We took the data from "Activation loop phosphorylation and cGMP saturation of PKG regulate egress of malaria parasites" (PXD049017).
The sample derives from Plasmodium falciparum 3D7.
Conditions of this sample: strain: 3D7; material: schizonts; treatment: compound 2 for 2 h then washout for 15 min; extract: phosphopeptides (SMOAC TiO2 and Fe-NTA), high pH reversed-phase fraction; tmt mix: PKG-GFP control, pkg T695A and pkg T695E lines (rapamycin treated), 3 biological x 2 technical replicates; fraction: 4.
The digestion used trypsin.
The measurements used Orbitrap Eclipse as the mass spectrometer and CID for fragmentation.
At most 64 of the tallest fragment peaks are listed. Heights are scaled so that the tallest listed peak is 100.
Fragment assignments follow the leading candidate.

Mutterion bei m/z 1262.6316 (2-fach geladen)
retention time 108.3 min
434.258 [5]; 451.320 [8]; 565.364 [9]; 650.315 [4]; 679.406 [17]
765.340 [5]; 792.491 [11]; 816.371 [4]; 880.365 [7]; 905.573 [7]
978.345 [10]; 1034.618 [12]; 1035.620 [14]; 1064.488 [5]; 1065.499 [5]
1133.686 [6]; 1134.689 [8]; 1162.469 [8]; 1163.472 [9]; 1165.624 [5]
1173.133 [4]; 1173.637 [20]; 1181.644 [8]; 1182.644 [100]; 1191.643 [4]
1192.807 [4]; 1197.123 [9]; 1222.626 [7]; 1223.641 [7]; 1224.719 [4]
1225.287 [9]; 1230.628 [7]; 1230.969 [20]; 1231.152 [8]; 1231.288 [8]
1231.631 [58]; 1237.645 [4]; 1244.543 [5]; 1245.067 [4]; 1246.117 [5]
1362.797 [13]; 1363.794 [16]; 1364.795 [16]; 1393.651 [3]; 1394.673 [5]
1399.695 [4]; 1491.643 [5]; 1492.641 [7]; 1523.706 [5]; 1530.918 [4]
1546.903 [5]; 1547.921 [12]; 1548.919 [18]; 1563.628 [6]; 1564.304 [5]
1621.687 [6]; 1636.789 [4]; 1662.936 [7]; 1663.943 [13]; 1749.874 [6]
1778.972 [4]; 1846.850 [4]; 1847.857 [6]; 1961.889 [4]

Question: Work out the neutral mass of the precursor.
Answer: 2523.249 Da, which is the difference m/z − 1.00728 multiplied by 2.

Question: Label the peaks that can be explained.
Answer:
ion	m/z
y1 +K[TMTpro]	451.320
y2 +N	565.364
y3 +N	679.406
y4 +L	792.491
y5 +L	905.573
y6 +E	1034.618
y7 +V	1133.686
y9 +TQ	1362.797
y11 +AI	1546.903
b1 +[TMTpro]-E	434.258
b5	978.345
b7 +AI	1162.469
b3-H3PO4	650.315
b4-H3PO4	765.340
b5-H3PO4	880.365
b7-H3PO4	1064.488
parent-CH4SO²⁺	1230.628
y6 M+1	1035.620
b7-H3PO4 M+1	1065.499
y7 M+1	1134.689
b7 M+1	1163.472
y9 M+1	1363.794
y9 M+2	1364.795

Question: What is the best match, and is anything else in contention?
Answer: [TMTpro]-EM[Oxidation]S[Phospho]DDAITQVELLNNK[TMTpro], probability 0.99

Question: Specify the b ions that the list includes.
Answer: b1, b5 and b7.

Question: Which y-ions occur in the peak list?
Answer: y1, y2, y3, y4, y5, y6, y7, y9 and y11.

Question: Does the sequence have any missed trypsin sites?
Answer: Zero missed sites.

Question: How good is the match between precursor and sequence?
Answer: Taking 1262.6285 as the calculated m/z, the error equals +2.4 ppm.